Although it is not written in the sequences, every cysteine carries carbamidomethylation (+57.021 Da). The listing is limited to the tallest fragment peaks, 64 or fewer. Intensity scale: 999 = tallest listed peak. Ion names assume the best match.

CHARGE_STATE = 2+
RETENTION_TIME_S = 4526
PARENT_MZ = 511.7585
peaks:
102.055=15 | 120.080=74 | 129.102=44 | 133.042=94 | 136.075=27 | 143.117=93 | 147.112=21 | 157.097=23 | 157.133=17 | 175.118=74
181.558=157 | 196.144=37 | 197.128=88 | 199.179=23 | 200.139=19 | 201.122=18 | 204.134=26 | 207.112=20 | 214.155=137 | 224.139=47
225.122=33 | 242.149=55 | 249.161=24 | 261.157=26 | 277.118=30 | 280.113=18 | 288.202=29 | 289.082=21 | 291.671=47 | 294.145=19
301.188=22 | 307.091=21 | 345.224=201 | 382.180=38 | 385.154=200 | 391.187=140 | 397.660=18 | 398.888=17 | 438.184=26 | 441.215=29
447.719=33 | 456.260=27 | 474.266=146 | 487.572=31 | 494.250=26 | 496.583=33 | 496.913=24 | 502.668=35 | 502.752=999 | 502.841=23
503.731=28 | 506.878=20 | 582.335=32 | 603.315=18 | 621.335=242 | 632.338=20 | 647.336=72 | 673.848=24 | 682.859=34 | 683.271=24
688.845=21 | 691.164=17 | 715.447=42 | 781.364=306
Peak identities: imm(E) 102.055 | imm(F) 120.080 | imm(C(cam)) 133.042 | y1 175.118 | a2 214.155 | b2-H2O 224.139 | b2-NH3 225.122 | b2 242.149 | int. FE 277.118 | y2 288.202 | y3 345.224 | y6-H2O^2 382.180 | b3-NH3 385.154 | y6^2 391.187 | y4-H2O 456.260 | y4 474.266 | prec-H2O^2 502.752 | y5 621.335 | y6 781.364
Call: QLCFEGLR, confident
Monoisotopic mass: 1021.5015 Da | Precursor mass error: +0.9 ppm | From protein: Plectin (Plec, Q9QXS1) | Position in protein: 3115-3122 | Taxon: Mus musculus | Measured neutral mass: 1021.502 Da

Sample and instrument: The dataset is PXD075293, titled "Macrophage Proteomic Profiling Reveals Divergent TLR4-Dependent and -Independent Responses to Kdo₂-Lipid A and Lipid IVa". The sample was obtained from Mus musculus. Sample details: strain: immortalized bone-marrow-derived macrophages (iBMDM); material: cells; genotype: wild type; treatment: Pam3CSK4 priming then transfected Kdo2-lipid A (double stimulation); time: 6 h priming then 24 h transfection. The enzyme used for digestion was trypsin. Instrument = LTQ Orbitrap Elite; fragmentation = HCD.